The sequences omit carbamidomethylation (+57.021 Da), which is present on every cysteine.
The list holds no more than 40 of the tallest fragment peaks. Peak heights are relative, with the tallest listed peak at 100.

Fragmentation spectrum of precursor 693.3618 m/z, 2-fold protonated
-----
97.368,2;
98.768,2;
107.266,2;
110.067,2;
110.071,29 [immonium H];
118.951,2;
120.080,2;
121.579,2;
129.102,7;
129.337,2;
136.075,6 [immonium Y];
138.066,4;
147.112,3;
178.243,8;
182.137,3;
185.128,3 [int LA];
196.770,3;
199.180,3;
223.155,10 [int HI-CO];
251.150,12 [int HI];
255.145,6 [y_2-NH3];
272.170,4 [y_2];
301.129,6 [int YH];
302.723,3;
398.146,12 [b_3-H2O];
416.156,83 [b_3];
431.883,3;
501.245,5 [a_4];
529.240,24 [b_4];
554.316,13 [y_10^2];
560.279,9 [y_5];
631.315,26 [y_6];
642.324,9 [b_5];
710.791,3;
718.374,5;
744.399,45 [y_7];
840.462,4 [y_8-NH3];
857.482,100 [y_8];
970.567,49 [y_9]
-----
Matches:
#1 DYHIILASNSPR: confident, 99%
Elemental formula: C61H96N18O19; Calculated monoisotopic mass: 1384.7099 Da; Precursor mass error: -0.6 ppm; Matched intensity: 88%; Cleavages seen: 7 of 11; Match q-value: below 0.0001; Neutral mass: 1384.709 Da; Order not fixed by the main ion series: D1-Y2, S8-S10, P11-R12

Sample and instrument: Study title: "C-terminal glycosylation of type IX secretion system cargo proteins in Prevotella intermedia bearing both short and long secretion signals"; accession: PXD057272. The sample was sourced from Prevotella intermedia ATCC 25611 = DSM 20706. Conditions of this sample: strain: ATCC 25611; medium: brain-heart infusion and tryptic soy broth with hemin, vitamin K and cysteine; time: 24 h growth. Peptides were produced with trypsin as the protease. The instrument used was Orbitrap Fusion Lumos.